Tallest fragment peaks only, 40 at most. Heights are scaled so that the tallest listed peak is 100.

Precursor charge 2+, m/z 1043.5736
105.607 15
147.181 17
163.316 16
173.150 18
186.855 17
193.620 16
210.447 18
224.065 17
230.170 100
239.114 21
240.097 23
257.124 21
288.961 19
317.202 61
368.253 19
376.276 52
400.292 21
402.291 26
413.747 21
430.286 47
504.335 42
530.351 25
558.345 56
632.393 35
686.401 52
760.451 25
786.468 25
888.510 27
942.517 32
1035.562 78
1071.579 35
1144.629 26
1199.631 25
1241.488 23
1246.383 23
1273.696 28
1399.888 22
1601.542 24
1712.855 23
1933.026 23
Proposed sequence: [+229.1629]-SLQQQQQQQQQQK[+229.1629]
Conf.: 99%
Molecular formula: C81[13C]8H150N26[15N]2O29
Mass error: -0.3 ppm
Matched intensity: 52%
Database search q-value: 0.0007
Source protein: non-specific serine/threonine protein kinase (MINK1, A0A8I3RT10)
Protein positions: 506-518
Organism: Canis lupus
Order not fixed by the main ion series: none
Peak identities:
105.607 15 none
147.181 17 none
163.316 16 none
173.150 18 none
186.855 17 none
193.620 16 none
210.447 18 none
224.065 17 none
230.170 100 intact tag
239.114 21 none
240.097 23 none
257.124 21 internal QQ
288.961 19 none
317.202 61 b1
368.253 19 none
376.276 52 y1
400.292 21 none
402.291 26 a2
413.747 21 none
430.286 47 b2
504.335 42 y2
530.351 25 a3
558.345 56 b3
632.393 35 y3
686.401 52 b4
760.451 25 y4
786.468 25 none
888.510 27 y5
942.517 32 b6
1035.562 78 none
1071.579 35 none
1144.629 26 y7
1199.631 25 none
1241.488 23 none
1246.383 23 none
1273.696 28 none
1399.888 22 none
1601.542 24 none
1712.855 23 none
1933.026 23 none

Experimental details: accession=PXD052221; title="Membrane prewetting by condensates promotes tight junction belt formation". Biological source: Canis lupus familiaris. APEX2 biotin-phenol labelling, SP3 digestion with trypsin, TMT10plex labelling, high-pH fractionation into 6 fractions, nanoLC on Orbitrap Fusion Lumos, data-dependent acquisition. The sample was digested using trypsin. The instrument was Orbitrap Fusion Lumos.